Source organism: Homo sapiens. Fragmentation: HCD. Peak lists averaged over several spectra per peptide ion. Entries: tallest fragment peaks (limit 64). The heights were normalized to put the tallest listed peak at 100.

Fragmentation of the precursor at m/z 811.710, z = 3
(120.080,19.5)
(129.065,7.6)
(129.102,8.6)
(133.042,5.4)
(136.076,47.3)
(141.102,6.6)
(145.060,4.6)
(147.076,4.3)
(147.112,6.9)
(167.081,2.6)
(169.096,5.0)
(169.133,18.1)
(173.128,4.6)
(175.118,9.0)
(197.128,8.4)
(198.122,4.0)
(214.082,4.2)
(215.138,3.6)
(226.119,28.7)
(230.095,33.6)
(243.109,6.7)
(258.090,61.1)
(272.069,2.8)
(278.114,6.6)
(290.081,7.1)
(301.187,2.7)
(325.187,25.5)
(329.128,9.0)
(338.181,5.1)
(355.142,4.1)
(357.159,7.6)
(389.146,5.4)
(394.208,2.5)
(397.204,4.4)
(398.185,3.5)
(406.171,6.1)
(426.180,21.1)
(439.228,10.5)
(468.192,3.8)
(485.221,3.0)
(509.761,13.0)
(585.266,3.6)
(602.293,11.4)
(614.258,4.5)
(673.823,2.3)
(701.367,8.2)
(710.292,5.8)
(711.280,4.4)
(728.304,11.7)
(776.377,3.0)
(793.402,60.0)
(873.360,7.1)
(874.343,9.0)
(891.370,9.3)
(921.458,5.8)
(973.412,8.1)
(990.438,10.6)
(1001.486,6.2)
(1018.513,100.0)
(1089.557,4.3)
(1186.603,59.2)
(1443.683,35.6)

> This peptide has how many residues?
It has 20 residues.

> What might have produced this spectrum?
1. EC[+57.0215]PVQNYVPC[+57.0215]PAPQPVQMYR [0.99]

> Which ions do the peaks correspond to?
- imm C(cam), 133.042
- imm Y, 136.076
- int PA-CO, 141.102
- int PA, 169.096
- int PV-CO, 169.133
- y1, 175.118
- int PV, 197.128
- int PQ-CO, 198.122
- int PQ, 226.119
- int C[+57.0215]P-CO, 230.095
- int QN, 243.109
- int C[+57.0215]P, 258.090
- b2-H2O, 272.069
- int NY, 278.114
- b2, 290.081
- int PVQ, 325.187
- int C[+57.0215]PA, 329.128
- y2, 338.181
- int PC[+57.0215]P, 355.142
- int C[+57.0215]PV, 357.159
- int PAPQ, 394.208
- y6++, 397.204
- int QNY, 406.171
- int PC[+57.0215]PA, 426.180
- int PVQN, 439.228
- b4-H2O, 468.192
- int C[+57.0215]PVQ, 485.221
- y8++, 509.761
- int PVQNY, 602.293
- b5, 614.258
- y11++, 673.823
- int PVQNYV, 701.367
- b6-H2O, 710.292
- b6-NH3, 711.280
- b6, 728.304
- y6-NH3, 776.377
- y6, 793.402
- b7-H2O, 873.360
- b7-NH3, 874.343
- b7, 891.370
- y7, 921.458
- b8-NH3, 973.412
- b8, 990.438
- y8-NH3, 1001.486
- y8, 1018.513
- y9, 1089.557
- y10, 1186.603
- y12, 1443.683

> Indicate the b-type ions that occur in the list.
b2, b5, b6, b7 and b8.

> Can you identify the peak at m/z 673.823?
At m/z 673.823: y11++, corresponding to the last 11 residues (CPAPQPVQMYR), charge 2+.

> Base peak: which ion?
The ion at m/z 1018.513 is y8, corresponding to the last 8 residues (PQPVQMYR), charge 1+.

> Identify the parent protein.
Keratinocyte proline-rich protein (KPRP, Q5T749), residues 147 to 166.